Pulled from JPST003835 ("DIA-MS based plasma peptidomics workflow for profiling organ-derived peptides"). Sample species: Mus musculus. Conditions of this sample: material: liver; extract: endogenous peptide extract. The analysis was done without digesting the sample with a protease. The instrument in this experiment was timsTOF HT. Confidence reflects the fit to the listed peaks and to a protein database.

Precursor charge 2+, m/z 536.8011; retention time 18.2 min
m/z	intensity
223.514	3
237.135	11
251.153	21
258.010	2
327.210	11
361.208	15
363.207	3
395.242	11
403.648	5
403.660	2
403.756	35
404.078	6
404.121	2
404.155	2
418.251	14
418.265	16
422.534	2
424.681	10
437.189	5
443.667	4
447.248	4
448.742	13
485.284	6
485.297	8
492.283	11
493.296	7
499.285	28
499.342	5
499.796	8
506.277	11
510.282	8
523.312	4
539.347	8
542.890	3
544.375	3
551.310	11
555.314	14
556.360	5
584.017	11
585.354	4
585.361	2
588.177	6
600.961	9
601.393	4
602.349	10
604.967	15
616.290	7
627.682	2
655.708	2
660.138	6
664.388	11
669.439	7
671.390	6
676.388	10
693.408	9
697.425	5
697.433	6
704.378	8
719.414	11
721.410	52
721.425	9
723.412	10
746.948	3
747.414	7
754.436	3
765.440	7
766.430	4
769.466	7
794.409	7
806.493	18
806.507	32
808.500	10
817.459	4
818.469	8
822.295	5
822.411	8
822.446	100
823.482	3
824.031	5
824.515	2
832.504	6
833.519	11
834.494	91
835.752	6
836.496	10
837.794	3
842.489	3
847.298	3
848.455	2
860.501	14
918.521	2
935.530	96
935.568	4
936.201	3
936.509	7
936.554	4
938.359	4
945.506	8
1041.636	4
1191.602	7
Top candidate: HLGRSLGLYG - firm
Monoisotopic mass: 1071.5825 Da
Matched intensity: 41%
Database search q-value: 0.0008
Neutral mass: 1071.588 Da
Stretches of unproven order: G3-S5
Peaks accounted for:
y8	822.45
y9	935.53
b2	251.15
b5	551.31
b6	664.39
b7	721.41
b7++	361.21
b8	834.49
b9++	499.29
y7-H2O	747.41
b4-NH3	447.25
b7-NH3	704.38
a5	523.31